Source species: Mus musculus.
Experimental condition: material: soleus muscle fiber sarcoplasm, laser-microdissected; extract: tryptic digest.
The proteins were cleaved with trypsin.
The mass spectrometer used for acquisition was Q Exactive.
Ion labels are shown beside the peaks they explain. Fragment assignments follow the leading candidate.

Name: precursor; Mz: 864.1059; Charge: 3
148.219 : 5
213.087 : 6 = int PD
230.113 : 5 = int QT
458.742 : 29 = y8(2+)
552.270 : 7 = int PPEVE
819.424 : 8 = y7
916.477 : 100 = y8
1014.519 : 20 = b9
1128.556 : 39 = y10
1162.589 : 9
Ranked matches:
1. KGLTEQQTQFTSLPDPPEVEFAK 0.60
2. something else 0.40
Observed mass: 2589.296 Da